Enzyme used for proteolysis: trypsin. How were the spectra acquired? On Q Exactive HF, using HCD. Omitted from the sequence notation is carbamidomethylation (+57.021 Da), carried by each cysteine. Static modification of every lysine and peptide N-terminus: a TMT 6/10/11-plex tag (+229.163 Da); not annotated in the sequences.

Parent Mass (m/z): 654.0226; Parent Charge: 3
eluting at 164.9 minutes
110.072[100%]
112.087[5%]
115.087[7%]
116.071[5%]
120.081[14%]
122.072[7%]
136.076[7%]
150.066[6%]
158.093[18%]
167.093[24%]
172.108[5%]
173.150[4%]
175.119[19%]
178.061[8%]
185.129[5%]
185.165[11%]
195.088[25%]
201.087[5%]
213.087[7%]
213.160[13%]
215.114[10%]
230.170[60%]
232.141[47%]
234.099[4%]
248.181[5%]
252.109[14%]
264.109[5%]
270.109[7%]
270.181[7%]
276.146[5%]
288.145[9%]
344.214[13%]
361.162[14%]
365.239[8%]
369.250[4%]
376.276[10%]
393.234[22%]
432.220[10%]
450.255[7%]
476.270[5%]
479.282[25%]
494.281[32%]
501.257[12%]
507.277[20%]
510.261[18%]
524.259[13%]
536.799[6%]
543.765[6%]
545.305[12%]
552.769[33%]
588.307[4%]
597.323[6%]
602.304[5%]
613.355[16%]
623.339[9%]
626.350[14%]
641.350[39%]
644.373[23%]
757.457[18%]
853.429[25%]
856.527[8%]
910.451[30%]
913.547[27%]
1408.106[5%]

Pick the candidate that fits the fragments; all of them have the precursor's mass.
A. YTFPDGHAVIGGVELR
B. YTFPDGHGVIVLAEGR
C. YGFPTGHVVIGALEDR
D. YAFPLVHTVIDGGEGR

It's B: YTFPDGHGVIVLAEGR. Matched fragment ions of the b and y series: 8 for A, 16 for B, 4 for C and 3 for D.

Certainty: 99%
Annotation: 175.119 (y1); 232.141 (y2); 432.220 (y4); 545.305 (y5); 644.373 (y6); 757.457 (y7); 856.527 (y8); 913.547 (y9); 393.234 (b1); 494.281 (b2); 641.350 (b3); 853.429 (b5); 910.451 (b6); 524.259 (b7^2); 552.769 (b8^2); 602.304 (b9^2); 158.093 (y1-NH3); 215.114 (y2-NH3); 476.270 (b2-H2O); 623.339 (b3-H2O); 543.765 (b8-H2O^2); 365.239 (a1); 613.355 (a3); 167.093 (int. GH-CO); 185.129 (int. LA); 185.165 (int. VI-CO); 195.088 (int. GH); 201.087 (int. AE); 213.087 (int. PD); 213.160 (int. VI); 252.109 (int. GHG); 270.109 (int. PDG); 270.181 (int. GVI); 369.250 (int. GVIV); 110.072 (H immonium); 112.087 (R-NH3 immonium); 120.081 (F immonium); 136.076 (Y immonium); 230.170 (intact tag)